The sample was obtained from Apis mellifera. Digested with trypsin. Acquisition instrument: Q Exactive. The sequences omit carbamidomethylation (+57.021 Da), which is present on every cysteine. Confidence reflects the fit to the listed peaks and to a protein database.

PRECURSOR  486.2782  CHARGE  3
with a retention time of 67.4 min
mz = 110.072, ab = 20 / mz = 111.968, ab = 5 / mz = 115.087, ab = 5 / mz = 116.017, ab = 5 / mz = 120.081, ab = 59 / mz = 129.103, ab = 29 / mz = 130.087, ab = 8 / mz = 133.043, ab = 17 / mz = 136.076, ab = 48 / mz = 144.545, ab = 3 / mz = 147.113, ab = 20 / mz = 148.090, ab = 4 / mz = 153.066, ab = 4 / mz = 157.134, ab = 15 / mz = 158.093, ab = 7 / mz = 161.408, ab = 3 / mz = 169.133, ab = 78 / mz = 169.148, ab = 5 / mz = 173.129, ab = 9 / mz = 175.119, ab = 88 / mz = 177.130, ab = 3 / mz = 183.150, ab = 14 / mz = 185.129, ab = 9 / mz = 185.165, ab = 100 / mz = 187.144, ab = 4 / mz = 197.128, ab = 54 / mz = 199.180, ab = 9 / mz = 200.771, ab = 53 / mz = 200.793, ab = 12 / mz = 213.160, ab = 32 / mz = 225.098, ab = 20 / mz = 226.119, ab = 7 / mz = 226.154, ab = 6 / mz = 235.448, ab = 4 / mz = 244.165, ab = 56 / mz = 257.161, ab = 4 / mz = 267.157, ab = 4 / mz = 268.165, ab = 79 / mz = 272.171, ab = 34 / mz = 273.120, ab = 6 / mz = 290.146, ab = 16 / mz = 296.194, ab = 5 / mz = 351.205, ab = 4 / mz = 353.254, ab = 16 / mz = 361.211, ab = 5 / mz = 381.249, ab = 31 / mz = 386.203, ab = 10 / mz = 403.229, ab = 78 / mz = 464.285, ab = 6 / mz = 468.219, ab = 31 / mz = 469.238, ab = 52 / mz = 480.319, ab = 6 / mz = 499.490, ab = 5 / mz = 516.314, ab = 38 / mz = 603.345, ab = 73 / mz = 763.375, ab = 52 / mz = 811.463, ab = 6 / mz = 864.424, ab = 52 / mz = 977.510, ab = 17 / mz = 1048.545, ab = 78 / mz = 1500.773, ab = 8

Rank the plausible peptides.
IVPVAITCSLLDR
Confidence in the match: confident, 99%

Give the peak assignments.
m/z 133.043: Imm-C(cam)
m/z 157.134: int AI-CO
m/z 158.093: y1-NH3
m/z 169.133: int VP-CO
m/z 175.119: y1
m/z 185.129: int AI
m/z 185.165: a2
m/z 197.128: int VP
m/z 213.160: b2
m/z 268.165: int PVA
m/z 273.120: y2-NH3
m/z 290.146: y2
m/z 381.249: int PVAI
m/z 386.203: y3-NH3
m/z 403.229: y3
m/z 480.319: b5
m/z 516.314: y4
m/z 603.345: y5
m/z 763.375: y6
m/z 864.424: y7
m/z 977.510: y8
m/z 1048.545: y9